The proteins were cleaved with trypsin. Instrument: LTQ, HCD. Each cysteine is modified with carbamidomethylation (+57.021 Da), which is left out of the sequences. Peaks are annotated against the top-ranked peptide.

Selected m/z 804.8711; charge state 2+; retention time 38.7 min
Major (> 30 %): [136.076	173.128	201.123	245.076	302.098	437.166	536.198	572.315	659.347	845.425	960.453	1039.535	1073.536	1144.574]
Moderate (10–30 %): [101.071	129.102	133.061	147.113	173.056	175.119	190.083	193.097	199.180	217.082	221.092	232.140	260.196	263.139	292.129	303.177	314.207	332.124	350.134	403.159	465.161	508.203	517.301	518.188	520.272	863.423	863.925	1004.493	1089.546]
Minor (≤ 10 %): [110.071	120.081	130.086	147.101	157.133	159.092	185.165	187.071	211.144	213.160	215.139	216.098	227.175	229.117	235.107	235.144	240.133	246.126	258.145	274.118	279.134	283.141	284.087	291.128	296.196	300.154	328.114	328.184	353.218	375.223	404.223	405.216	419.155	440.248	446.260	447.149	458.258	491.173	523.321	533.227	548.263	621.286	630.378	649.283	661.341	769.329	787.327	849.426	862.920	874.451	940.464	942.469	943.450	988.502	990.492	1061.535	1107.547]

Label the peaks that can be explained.
175.119: y1 +R | 232.140: y2 +G | 303.177: y3 +A | 404.223: y4 +T | 572.315: y6 +PA | 659.347: y7 +S | 845.425: y8 +W | 960.453: y9 +D | 1073.536: y10 +I | 1144.574: y11 +A | 245.076: b2 +DE | 302.098: b3 +G | 465.161: b4 +Y | 536.198: b5 +A | 649.283: b6 +I | 284.087: b3-H2O | 447.149: b4-H2O | 518.188: b5-H2O | 217.082: a2 | 437.166: a4 | 508.203: a5 | 621.286: a6 | 187.071: EG internal | 193.097: GY-CO internal | 201.123: ID-CO internal | 221.092: GY internal | 229.117: ID internal | 235.107: YA internal | 246.126: WS-CO internal | 274.118: WS internal | 292.129: GYA internal | 300.154: AID internal | 332.124: EGY-H2O internal | 350.134: EGY internal | 136.076: imm. Y | 159.092: imm. W

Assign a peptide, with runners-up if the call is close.
DEGYAIDWSPATAGR [0.99]